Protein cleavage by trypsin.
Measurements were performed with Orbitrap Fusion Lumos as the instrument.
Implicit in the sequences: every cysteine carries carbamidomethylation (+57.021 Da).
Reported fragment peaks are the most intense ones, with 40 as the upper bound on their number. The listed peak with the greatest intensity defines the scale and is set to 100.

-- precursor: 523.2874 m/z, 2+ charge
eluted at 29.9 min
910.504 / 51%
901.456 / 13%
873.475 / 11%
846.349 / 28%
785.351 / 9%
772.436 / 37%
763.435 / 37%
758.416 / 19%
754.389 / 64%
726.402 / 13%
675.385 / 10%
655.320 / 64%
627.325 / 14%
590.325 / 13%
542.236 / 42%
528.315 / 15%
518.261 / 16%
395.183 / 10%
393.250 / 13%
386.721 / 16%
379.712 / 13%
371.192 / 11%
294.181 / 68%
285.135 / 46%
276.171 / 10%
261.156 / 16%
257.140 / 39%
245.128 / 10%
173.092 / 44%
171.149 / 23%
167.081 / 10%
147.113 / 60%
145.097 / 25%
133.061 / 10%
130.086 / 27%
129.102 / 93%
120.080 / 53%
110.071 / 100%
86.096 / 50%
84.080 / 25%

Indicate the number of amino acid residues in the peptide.
A total of 10 residues.

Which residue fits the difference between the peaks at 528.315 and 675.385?
Gap: 147.070 | Match: phenylalanine (F) | Residue mass: 147.068

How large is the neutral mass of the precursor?
In daltons, 1044.560, from (m/z − 1.00728) × 2.

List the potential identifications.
{"TATPFGPIKN": "99%"}

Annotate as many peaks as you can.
[(84.080, "imm K-NH3"), (86.096, "imm L/I"), (120.080, "imm F"), (133.061, "y1"), (145.097, "a2"), (173.092, "b2"), (261.156, "y2"), (371.192, "b4"), (386.721, "y7++"), (518.261, "b5"), (528.315, "y5"), (675.385, "y6"), (772.436, "y7"), (873.475, "y8")]

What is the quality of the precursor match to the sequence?
Calculation gives m/z 523.2875, hence an error of -0.1 ppm.